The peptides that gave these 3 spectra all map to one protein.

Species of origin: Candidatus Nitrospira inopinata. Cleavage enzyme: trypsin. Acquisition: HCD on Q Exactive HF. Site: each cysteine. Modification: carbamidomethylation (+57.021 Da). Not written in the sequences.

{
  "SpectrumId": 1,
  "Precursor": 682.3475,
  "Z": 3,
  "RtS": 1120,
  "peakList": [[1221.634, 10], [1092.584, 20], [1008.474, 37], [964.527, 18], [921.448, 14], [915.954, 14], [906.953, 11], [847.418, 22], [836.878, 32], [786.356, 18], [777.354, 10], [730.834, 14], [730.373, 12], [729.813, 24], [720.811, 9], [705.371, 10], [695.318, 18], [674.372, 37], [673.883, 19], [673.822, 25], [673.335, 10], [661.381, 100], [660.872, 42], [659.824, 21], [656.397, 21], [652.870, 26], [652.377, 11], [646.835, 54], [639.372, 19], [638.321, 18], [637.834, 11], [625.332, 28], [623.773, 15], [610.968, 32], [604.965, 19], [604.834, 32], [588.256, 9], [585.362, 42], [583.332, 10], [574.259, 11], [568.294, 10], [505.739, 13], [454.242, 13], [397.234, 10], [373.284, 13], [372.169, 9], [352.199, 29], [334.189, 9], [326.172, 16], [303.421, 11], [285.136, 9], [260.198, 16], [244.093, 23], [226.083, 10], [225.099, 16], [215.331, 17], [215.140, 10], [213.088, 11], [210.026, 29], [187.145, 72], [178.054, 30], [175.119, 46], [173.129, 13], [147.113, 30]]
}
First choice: TIHSFHTEGAGGGHAPDIIK [99%]
Annotation: 187.145 -> y3++, 585.362 -> y5, 836.878 -> b17++, 610.968 -> y18+++, 147.113 -> y1, 352.199 -> b3, 847.418 -> y17++, 656.397 -> y6, 1092.584 -> y12, 639.372 -> y6-NH3, 964.527 -> y10, 695.318 -> b14++, 326.172 -> internal-PDI, 260.198 -> y2, 915.954 -> y18++, 730.834 -> b15++, 505.739 -> b9++, 373.284 -> y3, 730.373 -> y15++, 906.953 -> y18-H2O++, 568.294 -> b5-H2O, 1221.634 -> y13, 215.140 -> b2, 397.234 -> y7++, 334.189 -> b3-H2O, 372.169 -> internal-HSF

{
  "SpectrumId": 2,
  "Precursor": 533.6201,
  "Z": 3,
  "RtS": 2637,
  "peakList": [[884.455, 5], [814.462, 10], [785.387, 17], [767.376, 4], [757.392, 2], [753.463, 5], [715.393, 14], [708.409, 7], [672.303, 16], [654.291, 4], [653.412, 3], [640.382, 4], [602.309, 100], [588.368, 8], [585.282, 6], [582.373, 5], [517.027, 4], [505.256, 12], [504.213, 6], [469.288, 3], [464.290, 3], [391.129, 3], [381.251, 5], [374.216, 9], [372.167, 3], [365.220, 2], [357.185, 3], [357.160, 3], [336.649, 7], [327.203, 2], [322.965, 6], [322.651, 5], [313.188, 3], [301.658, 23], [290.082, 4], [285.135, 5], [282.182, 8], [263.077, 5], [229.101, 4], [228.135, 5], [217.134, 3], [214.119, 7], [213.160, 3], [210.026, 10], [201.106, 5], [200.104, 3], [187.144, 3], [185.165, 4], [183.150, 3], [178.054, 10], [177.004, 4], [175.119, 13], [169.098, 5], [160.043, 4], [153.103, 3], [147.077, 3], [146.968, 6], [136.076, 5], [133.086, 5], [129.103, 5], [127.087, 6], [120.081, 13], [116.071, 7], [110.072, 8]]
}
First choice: LTCEPAIVLPMAQR [99%]
Annotation: 602.309 -> y5, 301.658 -> y5++, 785.387 -> b7, 672.303 -> b6, 715.393 -> y6, 175.119 -> y1, 505.256 -> y4, 814.462 -> y7, 374.216 -> y3, 282.182 -> internal-PAI, 504.213 -> b4, 585.282 -> y5-NH3, 201.106 -> internal-PM-CO, 169.098 -> internal-PA, 381.251 -> internal-PAIV, 884.455 -> b8, 185.165 -> internal-IV-CO, 290.082 -> internal-CE, 767.376 -> b7-H2O, 229.101 -> internal-PM, 654.291 -> b6-H2O, 391.129 -> internal-TCE, 200.104 -> internal-AQ, 187.144 -> a2, 213.160 -> internal-IV, 357.185 -> y3-NH3, 357.160 -> b3-H2O, 757.392 -> a7

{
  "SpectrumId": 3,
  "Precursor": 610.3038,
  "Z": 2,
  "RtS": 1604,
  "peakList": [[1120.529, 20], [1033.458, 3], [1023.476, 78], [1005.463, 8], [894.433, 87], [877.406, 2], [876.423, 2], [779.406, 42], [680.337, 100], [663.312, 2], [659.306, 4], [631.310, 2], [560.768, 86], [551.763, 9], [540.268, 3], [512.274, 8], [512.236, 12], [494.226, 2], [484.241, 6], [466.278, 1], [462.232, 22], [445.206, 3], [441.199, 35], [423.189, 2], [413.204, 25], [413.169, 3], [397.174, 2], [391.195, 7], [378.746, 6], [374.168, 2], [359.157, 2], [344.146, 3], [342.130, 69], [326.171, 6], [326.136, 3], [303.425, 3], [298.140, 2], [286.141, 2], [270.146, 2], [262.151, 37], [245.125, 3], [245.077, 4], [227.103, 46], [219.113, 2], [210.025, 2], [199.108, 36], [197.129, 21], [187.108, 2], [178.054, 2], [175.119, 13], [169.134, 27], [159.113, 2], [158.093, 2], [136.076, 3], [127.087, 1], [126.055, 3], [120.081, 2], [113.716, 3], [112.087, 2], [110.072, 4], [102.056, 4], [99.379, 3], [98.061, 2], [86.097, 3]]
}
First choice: VPEDVAFAESR [99%]
Annotation: 680.337 -> y6, 894.433 -> y8, 560.768 -> y10++, 1023.476 -> y9, 342.130 -> internal-PED, 227.103 -> internal-PE, 779.406 -> y7, 262.151 -> y2, 199.108 -> internal-PE-CO, 441.199 -> b4, 169.134 -> a2, 413.204 -> a4, 462.232 -> y4, 197.129 -> b2, 1120.529 -> y10, 175.119 -> y1, 512.236 -> internal-PEDVA, 551.763 -> y10-H2O++, 512.274 -> a5, 1005.463 -> y9-H2O, 391.195 -> y3, 326.171 -> b3, 245.077 -> internal-ED, 659.306 -> internal-PEDVAF, 102.056 -> E immonium, 540.268 -> b5, 326.136 -> internal-EDV-H2O, 344.146 -> internal-EDV, 245.125 -> y2-NH3, 445.206 -> y4-NH3, 112.087 -> R-NH3 immonium, 158.093 -> y1-NH3, 423.189 -> b4-H2O, 374.168 -> y3-NH3, 286.141 -> internal-DVA, 877.406 -> y8-NH3, 876.423 -> y8-H2O, 219.113 -> internal-AF, 663.312 -> y6-NH3, 120.081 -> F immonium

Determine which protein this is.
Urease subunit alpha (ureC, A0A0S4KV95).

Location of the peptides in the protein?
TIHSFHTEGAGGGHAPDIIK (270-289), VPEDVAFAESR (329-339), LTCEPAIVLPMAQR (557-570).

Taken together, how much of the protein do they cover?
The covered part amounts to 45 of 574 residues (8%).